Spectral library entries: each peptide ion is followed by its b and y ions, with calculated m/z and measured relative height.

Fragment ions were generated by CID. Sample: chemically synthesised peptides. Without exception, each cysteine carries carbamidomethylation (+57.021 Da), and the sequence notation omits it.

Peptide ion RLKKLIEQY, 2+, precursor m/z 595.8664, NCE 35
505.3295 Th, 100 [b8++]
752.5505 Th, 41 [b6]
881.5931 Th, 41 [b7]
639.4664 Th, 15 [b5]
526.3824 Th, 14 [b4]
398.2874 Th, 10 [b3]
441.3002 Th, 10 [b7++]
310.1397 Th, 9 [y2]
376.7789 Th, 6 [b6++]
439.1823 Th, 6 [y3]
793.4454 Th, 6 [y6]
182.0812 Th, 3 [y1]
552.2664 Th, 3 [y4]
270.1924 Th, 2 [b2]
665.3505 Th, 2 [y5]
1034.6245 Th, 2 [y8]
320.2368 Th, 1 [b5++]
397.2263 Th, 1 [y6++]
921.5404 Th, 1 [y7]
1009.6517 Th, 1 [b8]

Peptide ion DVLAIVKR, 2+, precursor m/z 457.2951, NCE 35
350.2474 Th, 100 [y6++]
586.4035 Th, 69 [y5]
515.3664 Th, 47 [y4]
399.2238 Th, 46 [b4]
699.4875 Th, 40 [y6]
402.2823 Th, 34 [y3]
215.1026 Th, 29 [b2]
328.1867 Th, 24 [b3]
293.7054 Th, 11 [y5++]
303.2139 Th, 8 [y2]
512.3079 Th, 8 [b5]
175.1190 Th, 7 [y1]
258.1868 Th, 5 [y4++]
611.3763 Th, 4 [b6]

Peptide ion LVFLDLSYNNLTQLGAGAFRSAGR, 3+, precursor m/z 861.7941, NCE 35
941.9796 Th, 100 [y18++]
1056.0350 Th, 78 [y20++]
898.4636 Th, 63 [y17++]
1186.1113 Th, 48 [y22++]
998.5216 Th, 43 [y19++]
816.9319 Th, 38 [y16++]
1112.5771 Th, 30 [y21++]
759.9104 Th, 12 [y15++]
701.4232 Th, 9 [b6]
588.3392 Th, 8 [b5]
702.8890 Th, 6 [y14++]
788.4553 Th, 6 [b7]
360.2282 Th, 5 [b3]
764.4162 Th, 5 [y7]
475.2518 Th, 4 [y10++]
531.7938 Th, 4 [y11++]
595.8231 Th, 3 [y12++]
446.7410 Th, 2 [y9++]
473.3122 Th, 2 [b4]
951.5186 Th, 2 [b8]
1179.6045 Th, 2 [b10]
821.4377 Th, 1 [y8]
1065.5615 Th, 1 [b9]

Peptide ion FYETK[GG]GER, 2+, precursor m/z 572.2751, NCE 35
833.4112 Th, 100 [y6]
704.3686 Th, 52 [y5]
361.1830 Th, 33 [y3]
311.1390 Th, 31 [b2]
498.7409 Th, 24 [y7++]
603.3209 Th, 20 [y4]
783.3672 Th, 17 [b5]
440.1816 Th, 13 [b3]
541.2293 Th, 12 [b4]
969.4312 Th, 10 [b7]
175.1190 Th, 7 [y1]
996.4745 Th, 6 [y7]
304.1616 Th, 4 [y2]
417.2092 Th, 4 [y6++]
840.3887 Th, 3 [b6]
485.2193 Th, 1 [b7++]

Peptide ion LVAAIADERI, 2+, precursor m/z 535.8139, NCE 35
603.3097 Th, 100 [y5]
470.2665 Th, 80 [b9++]
858.4680 Th, 76 [y8]
716.3937 Th, 48 [y6]
468.3181 Th, 46 [b5]
417.2456 Th, 35 [y3]
355.2340 Th, 29 [b4]
213.1598 Th, 22 [b2]
787.4308 Th, 20 [y7]
284.1969 Th, 13 [b3]
429.7376 Th, 9 [y8++]
654.3821 Th, 7 [b7]
939.5258 Th, 7 [b9]
288.2030 Th, 5 [y2]
479.2718 Th, 3 [y9++]
783.4247 Th, 3 [b8]
358.7005 Th, 2 [y6++]
957.5364 Th, 1 [y9]

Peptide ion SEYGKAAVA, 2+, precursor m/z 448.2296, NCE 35
679.3774 Th, 100 [y7]
217.0819 Th, 45 [b2]
403.7058 Th, 32 [b8++]
189.1234 Th, 22 [y2]
516.3140 Th, 21 [y6]
806.4043 Th, 20 [b8]
380.1452 Th, 13 [b3]
404.7136 Th, 13 [y8++]
707.3359 Th, 13 [b7]
340.1923 Th, 4 [y7++]
565.2617 Th, 3 [b5]
354.1716 Th, 2 [b7++]
437.1667 Th, 2 [b4]
459.2926 Th, 2 [y5]